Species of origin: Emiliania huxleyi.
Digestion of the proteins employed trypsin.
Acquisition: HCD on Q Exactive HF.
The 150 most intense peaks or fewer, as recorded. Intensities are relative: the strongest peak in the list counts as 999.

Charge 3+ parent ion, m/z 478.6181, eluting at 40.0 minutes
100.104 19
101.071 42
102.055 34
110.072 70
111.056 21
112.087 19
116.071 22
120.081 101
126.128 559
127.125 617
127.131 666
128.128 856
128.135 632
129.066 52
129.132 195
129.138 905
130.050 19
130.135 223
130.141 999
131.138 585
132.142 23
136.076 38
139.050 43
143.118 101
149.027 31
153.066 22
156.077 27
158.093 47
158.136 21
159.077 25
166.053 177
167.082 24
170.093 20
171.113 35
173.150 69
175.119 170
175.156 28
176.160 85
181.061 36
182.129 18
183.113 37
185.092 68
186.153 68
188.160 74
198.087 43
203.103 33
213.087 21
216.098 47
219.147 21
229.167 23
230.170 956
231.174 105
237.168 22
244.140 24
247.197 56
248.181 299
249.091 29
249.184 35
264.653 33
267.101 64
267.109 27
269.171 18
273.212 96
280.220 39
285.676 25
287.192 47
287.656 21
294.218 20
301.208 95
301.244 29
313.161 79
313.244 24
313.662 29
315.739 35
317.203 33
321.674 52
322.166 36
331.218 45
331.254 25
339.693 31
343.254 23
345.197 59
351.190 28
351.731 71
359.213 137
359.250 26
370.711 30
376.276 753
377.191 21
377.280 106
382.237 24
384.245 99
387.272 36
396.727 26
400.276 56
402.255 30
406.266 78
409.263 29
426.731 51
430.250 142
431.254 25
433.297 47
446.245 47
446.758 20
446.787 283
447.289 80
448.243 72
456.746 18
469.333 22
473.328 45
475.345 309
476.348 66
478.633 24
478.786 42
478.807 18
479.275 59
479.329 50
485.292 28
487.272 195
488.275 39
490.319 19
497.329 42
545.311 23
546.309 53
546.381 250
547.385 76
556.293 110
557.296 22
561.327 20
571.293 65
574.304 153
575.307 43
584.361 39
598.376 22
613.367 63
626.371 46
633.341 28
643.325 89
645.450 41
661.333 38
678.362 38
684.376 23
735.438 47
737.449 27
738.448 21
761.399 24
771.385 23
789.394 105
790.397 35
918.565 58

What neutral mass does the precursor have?
Take the m/z, subtract 1.00728, multiply what remains by 3, and you get 1432.832 Da.

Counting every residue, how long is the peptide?
Its length is 10 residues.

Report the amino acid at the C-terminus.
It is lysine (K).

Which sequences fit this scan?
- (tmt)-EAGSSQVAVK(tmt) (confidence 99%)

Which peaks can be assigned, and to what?
101.071 Q immonium, 102.055 E immonium, 126.128 reporter ion, 127.125 reporter ion, 127.131 reporter ion, 128.128 reporter ion, 128.135 reporter ion, 129.132 reporter ion, 129.138 reporter ion, 130.135 reporter ion, 130.141 reporter ion, 131.138 reporter ion, 132.142 reporter ion isotope, 198.087 int AGS-H2O, 216.098 int AGS, 230.170 whole tag, 231.174 whole tag isotope, 331.218 a1, 359.213 b1, 359.250 y1-NH3, 376.276 y1, 377.280 y1 isotope, 402.255 a2, 430.250 b2, 431.254 b2 isotope, 475.345 y2, 476.348 y2 isotope, 487.272 b3, 488.275 b3 isotope, 546.309 a4, 546.381 y3, 547.385 y3 isotope, 556.293 b4-H2O, 557.296 b4-H2O isotope, 574.304 b4, 575.307 b4 isotope, 633.341 a5, 643.325 b5-H2O, 645.450 y4, 661.333 b5, 761.399 a6, 771.385 b6-H2O, 789.394 b6, 790.397 b6 isotope

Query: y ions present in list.
y1, y2, y3 and y4.

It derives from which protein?
Uncharacterized protein (EHUX00137_LOCUS15615, A0A7S3WAH7), residues 291 to 300.

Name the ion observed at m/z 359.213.
The peak at m/z 359.213 is the ion b1, which here means the first residue (E), charge 1+.